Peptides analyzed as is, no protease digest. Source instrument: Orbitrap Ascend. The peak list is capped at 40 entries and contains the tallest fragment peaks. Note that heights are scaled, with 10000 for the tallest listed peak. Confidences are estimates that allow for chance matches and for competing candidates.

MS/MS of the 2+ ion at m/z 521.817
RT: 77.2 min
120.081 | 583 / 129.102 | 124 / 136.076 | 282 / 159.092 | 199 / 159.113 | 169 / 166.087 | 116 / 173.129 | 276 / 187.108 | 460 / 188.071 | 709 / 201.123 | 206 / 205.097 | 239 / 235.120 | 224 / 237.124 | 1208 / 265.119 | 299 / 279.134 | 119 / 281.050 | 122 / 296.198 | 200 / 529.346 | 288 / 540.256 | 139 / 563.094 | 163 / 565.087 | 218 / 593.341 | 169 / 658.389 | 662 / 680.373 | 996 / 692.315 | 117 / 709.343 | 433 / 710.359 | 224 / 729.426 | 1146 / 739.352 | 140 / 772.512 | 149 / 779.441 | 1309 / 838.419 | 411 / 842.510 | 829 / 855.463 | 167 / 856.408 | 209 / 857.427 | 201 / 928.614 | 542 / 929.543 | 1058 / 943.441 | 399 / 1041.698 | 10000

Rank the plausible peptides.
ISLAEQRLL (0.99)

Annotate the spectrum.
173.129 = a2, 201.123 = b2, 296.198 = b3-H2O, 529.346 = y4, 658.389 = y5, 729.426 = y6, 842.510 = y7, 929.543 = y8
Probably co-isolated: VSFPHAAQW (2+), giving 187.108 = b2, 205.097 = y1, 709.343 = y6, 710.359 = b7, 838.419 = b8, 856.408 = y7, 943.441 = y8